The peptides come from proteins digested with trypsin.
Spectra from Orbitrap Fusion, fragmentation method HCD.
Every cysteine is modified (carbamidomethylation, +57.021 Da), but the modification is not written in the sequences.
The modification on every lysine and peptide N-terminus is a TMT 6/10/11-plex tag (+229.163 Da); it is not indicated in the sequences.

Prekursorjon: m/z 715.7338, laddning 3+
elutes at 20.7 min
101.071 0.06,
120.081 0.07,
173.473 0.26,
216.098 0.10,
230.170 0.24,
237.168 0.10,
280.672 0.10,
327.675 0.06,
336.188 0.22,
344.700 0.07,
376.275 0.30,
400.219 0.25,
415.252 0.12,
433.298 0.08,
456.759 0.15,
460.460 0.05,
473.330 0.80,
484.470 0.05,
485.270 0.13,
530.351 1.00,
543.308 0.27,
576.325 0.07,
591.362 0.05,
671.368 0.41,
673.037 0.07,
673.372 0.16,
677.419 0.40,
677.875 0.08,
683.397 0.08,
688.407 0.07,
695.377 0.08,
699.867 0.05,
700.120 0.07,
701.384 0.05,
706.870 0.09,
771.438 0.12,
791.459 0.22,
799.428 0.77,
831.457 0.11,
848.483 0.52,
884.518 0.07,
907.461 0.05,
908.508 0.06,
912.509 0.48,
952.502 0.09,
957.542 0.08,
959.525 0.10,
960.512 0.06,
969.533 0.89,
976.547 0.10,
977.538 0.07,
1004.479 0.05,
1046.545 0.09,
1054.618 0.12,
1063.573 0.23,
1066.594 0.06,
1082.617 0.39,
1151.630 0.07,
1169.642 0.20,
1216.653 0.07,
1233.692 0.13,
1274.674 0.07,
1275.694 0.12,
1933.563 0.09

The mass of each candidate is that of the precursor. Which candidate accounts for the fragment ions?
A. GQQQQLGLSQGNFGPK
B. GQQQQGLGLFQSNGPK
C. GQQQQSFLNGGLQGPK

A. Ion types: b and y; matched: 18 for A, 9 for B and 8 for C.

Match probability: 0.99
Interpreted peaks: imm Q 101.071, imm F 120.081, internal SQ 216.098, tag ion 230.170, y_2++ 237.168, y_1 376.275, b_2 415.252, y_2 473.330, y_3 530.351, b_3 543.308, b_4 671.368, y_4 677.419, y_5 791.459, b_5 799.428, y_6-NH3 831.457, y_6 848.483, a_6 884.518, b_6 912.509, b_7-NH3 952.502, y_7-NH3 959.525, b_7 969.533, y_7 976.547, y_8-NH3 1046.545, a_8 1054.618, y_8 1063.573, b_8 1082.617, b_9-H2O 1151.630, b_9 1169.642, y_10-NH3 1216.653, y_10 1233.692